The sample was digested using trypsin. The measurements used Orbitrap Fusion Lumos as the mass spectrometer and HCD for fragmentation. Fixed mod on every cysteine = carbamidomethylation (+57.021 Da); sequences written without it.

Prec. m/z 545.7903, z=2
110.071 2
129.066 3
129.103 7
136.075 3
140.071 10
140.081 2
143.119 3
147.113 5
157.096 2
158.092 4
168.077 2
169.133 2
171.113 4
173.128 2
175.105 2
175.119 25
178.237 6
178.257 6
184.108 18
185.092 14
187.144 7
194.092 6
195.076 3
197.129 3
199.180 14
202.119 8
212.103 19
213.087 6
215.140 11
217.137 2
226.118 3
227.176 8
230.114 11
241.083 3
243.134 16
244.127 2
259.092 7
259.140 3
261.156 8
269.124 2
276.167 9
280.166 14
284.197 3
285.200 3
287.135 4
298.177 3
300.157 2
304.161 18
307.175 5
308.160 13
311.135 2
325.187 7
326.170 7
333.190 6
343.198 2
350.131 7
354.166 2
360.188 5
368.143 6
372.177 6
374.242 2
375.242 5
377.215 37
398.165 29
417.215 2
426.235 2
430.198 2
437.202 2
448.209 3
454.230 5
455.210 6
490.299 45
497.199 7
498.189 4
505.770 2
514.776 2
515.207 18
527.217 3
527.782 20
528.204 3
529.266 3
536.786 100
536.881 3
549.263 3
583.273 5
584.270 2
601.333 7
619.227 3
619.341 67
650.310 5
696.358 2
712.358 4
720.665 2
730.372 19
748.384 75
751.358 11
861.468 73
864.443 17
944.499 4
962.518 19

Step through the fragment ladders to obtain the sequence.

Precursor neutral mass is 1089.566 Da (m/z 545.7903, charge state 2+).

y series, read from the C-terminus, beginning at water plus a proton (19.018):
y1 175.119: +156.101 = R
y2 276.167: +101.048 = T
y3 377.215: +101.048 = T
y4 490.299: +113.084 = L/I
y5 619.341: +129.042 = E
y6 748.384: +129.043 = E
y7 861.468: +113.084 = L/I
y8 962.518: +101.050 = T
Last y ion to whole peptide (MH+): 128.06 = Q

b fragments, read from the N-terminus, starting with one proton (1.007):
b2 230.114: +229.107 = a mass that would fit Q + T
b3 343.198: +113.084 = L/I

So the match is QTLEEITTR, and its mass works out to 1089.567 Da. The ladders do not distinguish L from I.

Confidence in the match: 0.99
Annotation:
536.786,precursor-H2O^2+
748.384,y6
861.468,y7
619.341,y5
490.299,y4
377.215,y3
175.119,y1
730.372,y6-H2O
212.103,b2-H2O
962.518,y8
243.134,internal LE
215.140,internal TL
230.114,b2
276.167,y2
202.119,a2
325.187,b3-H2O
259.092,internal EE
187.144,internal TL-CO
326.170,b3-NH3
601.333,y5-H2O
372.177,internal LEE
455.210,b4-NH3
213.087,b2-NH3
454.230,b4-H2O
360.188,y3-NH3
583.273,b5-H2O
158.092,y1-NH3
944.499,y8-H2O
197.129,internal TL-H2O
241.083,internal EE-H2O
259.140,y2-NH3
696.358,b6-H2O
354.166,internal LEE-H2O
343.198,b3